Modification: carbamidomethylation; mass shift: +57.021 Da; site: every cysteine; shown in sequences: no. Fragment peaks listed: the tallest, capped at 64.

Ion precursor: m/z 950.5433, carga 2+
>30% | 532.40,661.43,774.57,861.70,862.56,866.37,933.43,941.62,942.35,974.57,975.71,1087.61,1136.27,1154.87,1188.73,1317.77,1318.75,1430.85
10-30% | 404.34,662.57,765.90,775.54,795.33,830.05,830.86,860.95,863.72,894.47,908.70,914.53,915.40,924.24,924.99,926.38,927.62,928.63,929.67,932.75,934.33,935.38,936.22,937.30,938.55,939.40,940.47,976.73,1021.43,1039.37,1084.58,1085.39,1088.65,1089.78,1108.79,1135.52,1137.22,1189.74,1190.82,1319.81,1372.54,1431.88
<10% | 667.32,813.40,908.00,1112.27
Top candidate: LQEVIETLLSLEKQTR
Estimated probability: 0.99
Competing matches: nothing close
PTMs: none
Theoretical neutral mass: 1899.0677 Da
Explained intensity: 48%
Bond coverage: 11 of 15
Protein: 26S proteasome non-ATPase regulatory subunit 12 (Psmd12, Q9D8W5)
Location: 40-55
Species: Mus musculus
Measured neutral mass: 1899.072 Da
Peak annotations: y7 = 861.70; y8 = 974.57; y4 = 532.40; y11 = 1317.77; y10 = 1188.73; precursor-H2O^2 = 941.62; y12 = 1430.85; y5 = 661.43; y8+i = 975.71; y7+i = 862.56; y9 = 1087.61; y11+i = 1318.75; y6 = 774.57; y10+i = 1189.74; y12+i = 1431.88; y14^2 = 830.05; y9+i = 1088.65; y5+i = 662.57; y3 = 404.34; y6+i = 775.54; b7 = 813.40

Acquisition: Species sampled: Mus musculus. The peptides come from proteins digested with trypsin. Instrument = LTQ Orbitrap. Fragments were measured at unit resolution, so match them within 0.5 m/z.